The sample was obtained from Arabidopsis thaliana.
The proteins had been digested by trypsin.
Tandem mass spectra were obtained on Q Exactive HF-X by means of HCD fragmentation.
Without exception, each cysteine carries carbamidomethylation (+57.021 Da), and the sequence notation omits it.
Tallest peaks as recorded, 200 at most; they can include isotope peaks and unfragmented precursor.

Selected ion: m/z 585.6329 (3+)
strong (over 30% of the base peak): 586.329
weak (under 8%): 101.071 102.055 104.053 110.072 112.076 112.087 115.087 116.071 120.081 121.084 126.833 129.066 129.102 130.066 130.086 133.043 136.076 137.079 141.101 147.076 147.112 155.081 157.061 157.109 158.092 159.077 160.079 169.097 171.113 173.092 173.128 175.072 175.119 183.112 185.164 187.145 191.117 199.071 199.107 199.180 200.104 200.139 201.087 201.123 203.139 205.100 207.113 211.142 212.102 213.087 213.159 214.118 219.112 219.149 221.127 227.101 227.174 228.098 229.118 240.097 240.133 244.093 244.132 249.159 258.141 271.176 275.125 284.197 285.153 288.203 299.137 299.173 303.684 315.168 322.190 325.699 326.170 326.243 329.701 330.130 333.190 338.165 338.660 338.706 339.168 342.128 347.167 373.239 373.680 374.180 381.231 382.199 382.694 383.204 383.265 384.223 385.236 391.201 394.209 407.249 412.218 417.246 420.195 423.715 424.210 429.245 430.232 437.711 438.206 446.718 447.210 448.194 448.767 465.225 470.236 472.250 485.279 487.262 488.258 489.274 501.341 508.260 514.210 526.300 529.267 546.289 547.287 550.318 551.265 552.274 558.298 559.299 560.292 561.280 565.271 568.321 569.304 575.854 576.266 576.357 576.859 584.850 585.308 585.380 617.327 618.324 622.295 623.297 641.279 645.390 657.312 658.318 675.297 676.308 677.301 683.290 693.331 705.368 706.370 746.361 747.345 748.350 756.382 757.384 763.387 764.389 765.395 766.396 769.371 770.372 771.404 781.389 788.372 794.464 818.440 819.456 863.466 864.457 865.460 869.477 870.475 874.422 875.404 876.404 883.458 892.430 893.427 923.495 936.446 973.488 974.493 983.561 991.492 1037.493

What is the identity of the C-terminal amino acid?
R = arginine.

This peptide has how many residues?
Residue count: 15.

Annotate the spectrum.
y1 175.119 | y2 288.203 | y3 417.246 | y4 546.289 | y5 617.327 | y6 764.389 | y7 863.466 | b4 465.225 | b6 693.331 | b6++ 347.167 | b7++ 382.694 | b8 892.430 | b8++ 446.718 | b9 991.492 | y1-H2O 157.109 | y1-NH3 158.092 | y2-NH3 271.176 | y4-NH3 529.267 | y8-NH3 974.493 | y8-H2O++ 487.262 | y12-H2O++ 705.368 | b2-NH3 240.097 | b4-H2O 447.210 | b4-NH3 448.194 | b5-H2O 560.292 | b5-NH3 561.280 | b6-NH3 676.308 | b6-H2O++ 338.165 | b6-NH3++ 338.660 | b7-H2O 746.361 | b7-NH3 747.345 | b7-H2O++ 373.680 | b8-H2O 874.422 | b8-NH3 875.404 | b8-H2O++ 437.711 | b8-NH3++ 438.206 | b9-H2O 973.488 | a1 101.071 | int. AE-CO 173.092 | int. FA-CO 191.117 | int. QA 200.104 | int. AE 201.087 | int. LD-CO 201.123 | int. FA 219.112 | int. LD 229.118 | int. AQV 299.173 | int. AHL 322.190 | int. AEE 330.130 | Imm-E 102.055 | Imm-H 110.072 | Imm-R-NH3 112.087 | Imm-F 120.081 | Imm-F isotope 121.084 | b7-H2O++ isotope 374.180 | y4 isotope 547.287 | y5 isotope 618.324 | b7-NH3 isotope 748.350 | y6 isotope 765.395 | y6 2nd isotope 766.396 | b8-NH3 isotope 876.404 | b8 isotope 893.427

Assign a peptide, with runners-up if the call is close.
QQAHLDAQVFAEELR (confidence 99%)